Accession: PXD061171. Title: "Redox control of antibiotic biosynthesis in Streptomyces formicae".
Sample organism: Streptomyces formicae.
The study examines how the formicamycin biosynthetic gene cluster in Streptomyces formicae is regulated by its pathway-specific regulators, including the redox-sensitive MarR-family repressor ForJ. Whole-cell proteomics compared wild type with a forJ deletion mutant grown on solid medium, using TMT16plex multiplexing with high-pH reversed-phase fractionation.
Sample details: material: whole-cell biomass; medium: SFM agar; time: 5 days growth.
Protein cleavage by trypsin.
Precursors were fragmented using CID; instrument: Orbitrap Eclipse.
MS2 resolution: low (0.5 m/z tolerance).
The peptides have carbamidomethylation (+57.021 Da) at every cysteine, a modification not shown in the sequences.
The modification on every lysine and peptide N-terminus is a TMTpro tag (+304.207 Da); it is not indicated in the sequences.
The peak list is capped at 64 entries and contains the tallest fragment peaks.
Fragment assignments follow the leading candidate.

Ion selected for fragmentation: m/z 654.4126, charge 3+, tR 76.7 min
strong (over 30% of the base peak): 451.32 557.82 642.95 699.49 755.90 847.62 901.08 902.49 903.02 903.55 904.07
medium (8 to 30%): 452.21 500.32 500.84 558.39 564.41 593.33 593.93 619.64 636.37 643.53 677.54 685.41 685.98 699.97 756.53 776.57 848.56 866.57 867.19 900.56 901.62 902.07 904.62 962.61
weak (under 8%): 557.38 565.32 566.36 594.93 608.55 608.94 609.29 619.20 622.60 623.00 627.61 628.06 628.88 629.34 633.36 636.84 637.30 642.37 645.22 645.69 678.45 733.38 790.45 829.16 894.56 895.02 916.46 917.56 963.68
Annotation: y1 451.32 | y2 564.41 | y3 677.54 | y4 776.57 | y5 847.62 | y6 962.61 | b3 2+ 500.32 | b4 2+ 557.82 | b5 2+ 593.33 | b6 2+ 642.95 | b7 2+ 699.49 | b2-H2O 866.57 | b8 2+ or y8 2+ 755.90 | y2 isotope 565.32 | y3 isotope 678.45 | y5 isotope 848.56 | y6 isotope 963.68
Candidate sequences:
  FKDDAVLLK - very strong, 99%
Mods: only the fixed ones; Elemental formula: C73[13C]21H156N14[15N]6O23; Calculated mass: 1960.2179 Da; Mass error: -1.0 ppm; Backbone bonds with an ion: 6 of 8; From protein: Putative membrane protein (KY5_2045, A0A291Q6F1); Location: 185-193; Taxon: Streptomyces formicae